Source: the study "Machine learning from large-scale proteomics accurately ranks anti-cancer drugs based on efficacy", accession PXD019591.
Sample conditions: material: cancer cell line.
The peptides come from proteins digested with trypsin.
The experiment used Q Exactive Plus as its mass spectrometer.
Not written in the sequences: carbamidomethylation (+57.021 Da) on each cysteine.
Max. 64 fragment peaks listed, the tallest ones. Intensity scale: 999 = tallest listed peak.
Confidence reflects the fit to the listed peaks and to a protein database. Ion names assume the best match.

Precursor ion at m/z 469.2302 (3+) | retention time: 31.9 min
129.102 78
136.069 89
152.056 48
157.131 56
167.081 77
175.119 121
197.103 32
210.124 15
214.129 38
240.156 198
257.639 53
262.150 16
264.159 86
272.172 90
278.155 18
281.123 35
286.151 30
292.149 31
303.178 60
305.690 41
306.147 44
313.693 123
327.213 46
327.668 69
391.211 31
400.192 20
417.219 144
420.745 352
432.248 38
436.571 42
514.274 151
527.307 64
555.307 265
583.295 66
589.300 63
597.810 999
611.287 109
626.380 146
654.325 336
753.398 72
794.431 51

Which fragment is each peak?
m/z 175.119: y1 +R
m/z 303.178: y2 +Q
m/z 417.219: y3 +N
m/z 514.274: y4 +P
m/z 257.639: y4++
m/z 327.213: b3 +IGR
m/z 555.307: b5 +PM
m/z 278.155: b5++
m/z 286.151: y2-NH3
m/z 400.192: y3-NH3
m/z 583.295: y5-H3PO4
m/z 292.149: y5-H3PO4++
m/z 654.325: y6-H3PO4
m/z 327.668: y6-H3PO4++
m/z 753.398: y7-H3PO4
m/z 597.810: y11-H3PO4++
m/z 794.431: b8-H3PO4
m/z 527.307: a5
m/z 436.571: parent-H3PO4+++
m/z 214.129: int. GR

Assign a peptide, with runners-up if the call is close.
- IGRPMVAS[+79.9663]PNQR (confidence 0.99)

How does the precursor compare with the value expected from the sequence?
m/z calculated: 469.2305. Resulting error: -0.7 ppm.

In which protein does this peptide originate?
Isoform 6 of Ankyrin repeat and KH domain-containing protein 1 (ANKHD1, Q8IWZ3-6), residues 2549 to 2560.